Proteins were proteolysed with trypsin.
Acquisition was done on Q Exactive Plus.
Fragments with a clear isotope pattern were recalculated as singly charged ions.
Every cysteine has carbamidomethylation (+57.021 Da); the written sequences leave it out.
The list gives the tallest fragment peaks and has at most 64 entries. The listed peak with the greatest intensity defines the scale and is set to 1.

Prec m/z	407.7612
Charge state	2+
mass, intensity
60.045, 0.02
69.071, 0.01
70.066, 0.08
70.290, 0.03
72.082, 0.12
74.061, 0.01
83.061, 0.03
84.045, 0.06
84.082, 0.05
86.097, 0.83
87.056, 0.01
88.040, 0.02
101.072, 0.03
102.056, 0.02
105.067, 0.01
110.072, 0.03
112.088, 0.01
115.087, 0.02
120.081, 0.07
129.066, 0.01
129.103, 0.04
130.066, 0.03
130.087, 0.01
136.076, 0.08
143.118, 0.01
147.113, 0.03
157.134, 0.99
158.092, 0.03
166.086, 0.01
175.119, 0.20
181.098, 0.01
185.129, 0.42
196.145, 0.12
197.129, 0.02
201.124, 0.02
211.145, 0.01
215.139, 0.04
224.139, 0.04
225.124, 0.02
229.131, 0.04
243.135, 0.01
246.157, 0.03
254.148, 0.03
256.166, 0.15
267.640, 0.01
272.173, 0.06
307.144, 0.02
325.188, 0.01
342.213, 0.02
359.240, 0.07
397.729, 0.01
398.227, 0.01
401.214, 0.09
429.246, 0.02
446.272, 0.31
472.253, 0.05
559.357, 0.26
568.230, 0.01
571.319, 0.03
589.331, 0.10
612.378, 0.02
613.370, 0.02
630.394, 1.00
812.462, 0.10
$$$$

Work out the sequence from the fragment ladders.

The precursor m/z of 407.7612 at charge 2+ translates to a neutral mass of 813.508 Da.

Start at 19.018 (water plus a proton) and follow the y series from the C-terminus:
y1 175.119: +156.101 = R
y2 246.157: +71.038 = A
y3 359.240: +113.083 = L/I
y4 446.272: +87.032 = S
y5 559.357: +113.085 = L/I
y6 630.394: +71.037 = A
From the last y ion to the whole peptide (MH+): 184.12 = a gap consistent with A + L/I

b series, N-terminal end first, starting from the mass of a proton (1.007):
b2 185.129: +184.122 = a gap consistent with A + L/I
b3 256.166: +71.037 = A

Reading, N- to C-terminus: [184.122 Da]ALSLAR (unresolved stretches are given as masses). Mass does not tell L from I, so L stands for either.

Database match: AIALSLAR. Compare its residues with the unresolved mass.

- AI: calculated 184.121, observed 184.122
The whole peptide comes to 813.507 Da, against 813.508 measured.

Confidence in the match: almost certain, 99%
Labelled peaks: 175.119 is y(1); 246.157 is y(2); 359.240 is y(3); 446.272 is y(4); 559.357 is y(5); 630.394 is y(6); 185.129 is b(2); 256.166 is b(3); 158.092 is y(1)-NH3; 229.131 is y(2)-NH3; 342.213 is y(3)-NH3; 429.246 is y(4)-NH3; 612.378 is y(6)-H2O; 613.370 is y(6)-NH3; 157.134 is a(2); 201.124 is int(LS); 60.045 is immonium S; 86.097 is immonium L/I; 112.088 is immonium R-NH3